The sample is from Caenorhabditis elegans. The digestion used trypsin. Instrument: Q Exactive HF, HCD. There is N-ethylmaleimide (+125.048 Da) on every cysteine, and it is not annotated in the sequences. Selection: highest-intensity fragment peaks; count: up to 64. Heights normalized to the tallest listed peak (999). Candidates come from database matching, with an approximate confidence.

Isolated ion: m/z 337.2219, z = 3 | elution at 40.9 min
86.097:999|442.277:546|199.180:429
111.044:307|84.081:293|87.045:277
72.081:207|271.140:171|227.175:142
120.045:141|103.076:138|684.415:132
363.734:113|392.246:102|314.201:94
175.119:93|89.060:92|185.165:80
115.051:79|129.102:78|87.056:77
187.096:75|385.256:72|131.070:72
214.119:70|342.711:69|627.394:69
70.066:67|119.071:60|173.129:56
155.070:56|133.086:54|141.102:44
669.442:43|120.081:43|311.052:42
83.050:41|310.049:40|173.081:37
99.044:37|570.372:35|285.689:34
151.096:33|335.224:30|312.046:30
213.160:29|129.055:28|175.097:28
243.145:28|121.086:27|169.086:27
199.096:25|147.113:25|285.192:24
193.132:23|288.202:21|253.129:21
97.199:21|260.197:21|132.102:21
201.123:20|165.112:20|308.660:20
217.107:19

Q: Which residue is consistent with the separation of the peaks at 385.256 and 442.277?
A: A residue mass of 57.021, that of glycine (G), matches the observed gap of 57.021.

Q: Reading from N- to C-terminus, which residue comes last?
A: R (arginine).

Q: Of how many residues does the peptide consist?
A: Number of residues: 8.

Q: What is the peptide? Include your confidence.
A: LIVK[GG]GPIR (0.99)

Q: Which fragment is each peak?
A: 175.119 -> y_1+, 288.202 -> y_2+, 385.256 -> y_3+, 193.132 -> y_3++, 442.277 -> y_4+, 684.415 -> y_5+, 342.711 -> y_5++, 392.246 -> y_6++, 227.175 -> b_2+, 199.180 -> a_2+, 185.165 -> internal IV-CO, 213.160 -> internal IV, 70.066 -> immonium P, 72.081 -> immonium V, 86.097 -> immonium L/I

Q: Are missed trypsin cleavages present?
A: Count: 0.

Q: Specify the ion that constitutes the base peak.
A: The signal at m/z 86.097 corresponds to immonium L/I, namely the immonium ion of leucine or isoleucine.

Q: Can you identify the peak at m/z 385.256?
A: Assignment for m/z 385.256: y_3+, i.e. the last 3 residues (PIR), charge 1+.